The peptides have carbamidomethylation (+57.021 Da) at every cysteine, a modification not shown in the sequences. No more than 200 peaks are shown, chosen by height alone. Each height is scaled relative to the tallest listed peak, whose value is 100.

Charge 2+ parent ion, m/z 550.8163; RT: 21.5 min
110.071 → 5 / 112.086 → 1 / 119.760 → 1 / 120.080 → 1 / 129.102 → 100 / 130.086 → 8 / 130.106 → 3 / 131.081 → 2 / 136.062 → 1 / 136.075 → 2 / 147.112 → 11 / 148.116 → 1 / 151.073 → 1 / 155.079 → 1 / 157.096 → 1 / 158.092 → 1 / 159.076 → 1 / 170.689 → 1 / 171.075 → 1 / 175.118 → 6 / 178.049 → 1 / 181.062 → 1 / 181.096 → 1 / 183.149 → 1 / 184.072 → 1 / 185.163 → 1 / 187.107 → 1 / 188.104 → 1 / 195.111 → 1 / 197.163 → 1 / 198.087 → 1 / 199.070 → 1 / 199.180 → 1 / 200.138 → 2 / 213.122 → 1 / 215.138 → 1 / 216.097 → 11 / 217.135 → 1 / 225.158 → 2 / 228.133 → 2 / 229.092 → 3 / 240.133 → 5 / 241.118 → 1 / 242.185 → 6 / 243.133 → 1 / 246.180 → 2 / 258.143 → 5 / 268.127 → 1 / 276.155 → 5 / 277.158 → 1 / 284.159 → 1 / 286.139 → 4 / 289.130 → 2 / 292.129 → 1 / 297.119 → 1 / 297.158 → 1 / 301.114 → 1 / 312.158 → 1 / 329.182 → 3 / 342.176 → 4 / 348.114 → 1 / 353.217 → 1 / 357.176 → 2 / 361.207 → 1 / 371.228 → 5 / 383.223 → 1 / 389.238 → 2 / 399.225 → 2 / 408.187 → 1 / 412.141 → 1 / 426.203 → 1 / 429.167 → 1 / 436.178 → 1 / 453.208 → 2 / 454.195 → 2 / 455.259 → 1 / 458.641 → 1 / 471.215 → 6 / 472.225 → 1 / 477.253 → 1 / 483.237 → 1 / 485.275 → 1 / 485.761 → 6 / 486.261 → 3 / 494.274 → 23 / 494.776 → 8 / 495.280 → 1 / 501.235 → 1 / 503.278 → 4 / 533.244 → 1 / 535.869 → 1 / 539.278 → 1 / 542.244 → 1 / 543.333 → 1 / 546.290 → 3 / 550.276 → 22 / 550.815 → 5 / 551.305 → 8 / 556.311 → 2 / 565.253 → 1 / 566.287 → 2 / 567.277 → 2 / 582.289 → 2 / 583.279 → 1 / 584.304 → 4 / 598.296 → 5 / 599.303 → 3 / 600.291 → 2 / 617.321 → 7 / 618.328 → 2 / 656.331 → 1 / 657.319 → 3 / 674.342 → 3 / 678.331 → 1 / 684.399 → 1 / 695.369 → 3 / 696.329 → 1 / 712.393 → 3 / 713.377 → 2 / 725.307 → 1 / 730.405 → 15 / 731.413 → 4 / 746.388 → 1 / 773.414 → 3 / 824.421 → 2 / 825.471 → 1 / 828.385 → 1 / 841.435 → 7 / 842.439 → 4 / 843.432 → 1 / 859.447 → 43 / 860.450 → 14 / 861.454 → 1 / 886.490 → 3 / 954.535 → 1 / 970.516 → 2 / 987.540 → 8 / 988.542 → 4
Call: IKEINNLEK
Confidence: 99%
Modifications: none
Measured neutral mass: 1099.618 Da
Order taken from the database: none
Assigned peaks:
147.112,y1
276.155,y2
389.238,y3
503.278,y4
617.321,y5
730.405,y6
859.447,y7
987.540,y8
494.274,y8^2
242.185,b2
371.228,b3
712.393,b6
825.471,b7
129.102,y1-H2O
130.086,y1-NH3
258.143,y2-H2O
600.291,y5-NH3
713.377,y6-NH3
841.435,y7-H2O
970.516,y8-NH3
485.761,y8-NH3^2
225.158,b2-NH3
353.217,b3-H2O
695.369,b6-NH3
684.399,a6
550.815,precursor^2
200.138,internal IN-CO
215.138,internal EI-CO
228.133,internal IN
229.092,internal NN
243.133,internal EI
342.176,internal INN
357.176,internal EIN
455.259,internal INNL
471.215,internal EINN
130.106,y1-H2O iso1
148.116,y1 iso1
277.158,y2 iso1
486.261,y8-NH3^2 iso1
494.776,y8^2 iso1
495.280,y8^2 iso2
618.328,y5 iso1
731.413,y6 iso1
842.439,y7-H2O iso1
860.450,y7 iso1
861.454,y7 iso2
988.542,y8 iso1

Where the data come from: Protease used: trypsin. For these measurements the instrument was Orbitrap Exploris 480 and fragmentation was done by HCD.